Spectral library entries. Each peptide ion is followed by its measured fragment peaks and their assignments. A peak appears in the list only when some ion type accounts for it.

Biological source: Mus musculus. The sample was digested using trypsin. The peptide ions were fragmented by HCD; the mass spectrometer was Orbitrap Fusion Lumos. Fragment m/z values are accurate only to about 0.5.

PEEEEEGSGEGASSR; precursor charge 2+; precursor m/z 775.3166
175.07	11	y1
199.02	53	a2
227.12	64	b2
338.22	6	b3-H2O
349.11	18	y3
356.11	44	b3
420.18	6	y4
457.22	7	a4
467.24	10	b4-H2O
477.23	23	y5
485.17	29	b4
486.19	6	b4 isotope
586.24	9	a5
596.29	6	b5-H2O
606.18	14	y6
614.17	22	b5
663.36	24	y7
664.32	5	y7 isotope
725.23	6	b6-H2O
743.26	14	b6
750.32	21	y8
751.37	10	y8 isotope
766.44	55	parent-H2O^2
800.29	6	b7
807.36	100	y9
808.41	24	y9 isotope
887.37	8	b8
918.40	8	y10-H2O
936.40	66	y10
937.45	15	y10 isotope
1047.45	9	y11-H2O
1065.46	62	y11
1066.52	16	y11 isotope
1177.55	5	y12-NH3
1194.53	48	y12
1195.63	14	y12 isotope
1305.60	11	y13-H2O
1306.69	6	y13-H2O isotope
1323.65	63	y13
1324.62	29	y13 isotope
1452.68	15	y14
1453.61	11	y14 isotope
Confidence in the match: 0.99

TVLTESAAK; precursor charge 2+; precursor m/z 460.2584
129.12	11	y1-H2O
173.09	100	a2
183.15	2	b2-H2O
201.09	37	b2
218.16	4	y2
289.09	5	y3
314.12	2	b3
376.21	7	y4
505.35	9	y5
506.21	2	y5 isotope
606.30	32	y6
607.36	3	y6 isotope
719.41	49	y7
720.39	27	y7 isotope
818.53	3	y8
Confidence in the match: 0.99

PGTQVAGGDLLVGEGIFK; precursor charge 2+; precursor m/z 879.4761
129.21	32	y1-H2O
256.12	18	b3
294.24	30	y2
384.29	55	b4
455.35	37	a5
483.34	22	b5
554.24	13	b6
650.42	65	y6
749.58	27	y7
765.49	12	b9-H2O
783.41	21	b9
1009.58	33	b11
1147.72	18	y11
1204.87	40	y12
1275.85	100	y13
1276.86	45	y13 isotope
1374.97	24	y14
1375.89	21	y14 isotope
1485.88	51	y15-NH3
Confidence in the match: 0.99

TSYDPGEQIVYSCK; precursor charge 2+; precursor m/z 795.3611
129.12	6	y1-H2O
136.02	46	immonium Y
147.08	8	y1
161.01	25	a2
171.15	4	b2-H2O
189.04	29	b2
233.08	5	y2-NH3
250.11	4	y2
334.19	16	b3-H2O
337.11	13	y3
352.19	5	b3
449.27	6	b4-H2O
467.27	14	b4
482.21	3	y4-H2O
500.20	19	y4
501.06	5	y4 isotope
562.45	69	y10^2
564.31	4	b5
599.32	17	y5
712.41	7	y6
713.53	2	y6 isotope
732.34	3	b7-H2O
840.41	10	y7
841.52	3	y7 isotope
878.43	3	b8
969.49	6	y8
991.51	2	b9
1026.54	18	y9
1027.66	8	y9 isotope
1105.56	5	y10-H2O
1123.61	100	y10
1124.60	38	y10 isotope
1238.60	25	y11
1239.62	7	y11 isotope
Confidence in the match: 0.99